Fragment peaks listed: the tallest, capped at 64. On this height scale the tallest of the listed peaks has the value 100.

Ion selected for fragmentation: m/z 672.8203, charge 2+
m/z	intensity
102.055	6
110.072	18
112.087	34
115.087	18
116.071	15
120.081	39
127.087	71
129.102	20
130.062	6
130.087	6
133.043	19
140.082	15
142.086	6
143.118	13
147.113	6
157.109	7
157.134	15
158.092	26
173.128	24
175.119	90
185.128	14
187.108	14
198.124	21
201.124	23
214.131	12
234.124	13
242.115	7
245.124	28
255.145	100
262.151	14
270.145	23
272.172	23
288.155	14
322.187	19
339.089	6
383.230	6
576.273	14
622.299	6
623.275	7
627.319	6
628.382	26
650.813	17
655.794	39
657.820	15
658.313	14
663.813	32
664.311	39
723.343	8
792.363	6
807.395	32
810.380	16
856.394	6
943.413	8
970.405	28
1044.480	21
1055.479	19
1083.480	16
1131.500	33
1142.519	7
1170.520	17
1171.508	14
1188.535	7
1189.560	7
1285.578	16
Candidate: [Carbamidomethyl]-RSTSSFSC[Carbamidomethyl]LSR
How sure: 40%
Competing matches: none found
Observed mass: 1343.626 Da
Annotation:
175.119 → y1
262.151 → y2
622.299 → y5
856.394 → y7
1044.480 → y9
1131.500 → y10
214.131 → b1
576.273 → b5
723.343 → b6
810.380 → b7
970.405 → b8
1083.480 → b9
1170.520 → b10
157.109 → y1-18
158.092 → y1-17
245.124 → y2-17
792.363 → b7-18
1142.519 → a10
663.813 → precursor-18^2
664.311 → precursor-17^2
112.087 → imm. R-17
120.081 → imm. F
133.043 → imm. C(cam)

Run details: The analysed material came from Homo sapiens. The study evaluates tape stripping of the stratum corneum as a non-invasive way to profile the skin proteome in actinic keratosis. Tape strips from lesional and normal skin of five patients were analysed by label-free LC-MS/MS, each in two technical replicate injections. Recorded for this sample: material: skin stratum corneum (tape strip); clinical group: normal skin. Proteins were proteolysed with trypsin. Instrument: Q Exactive, HCD.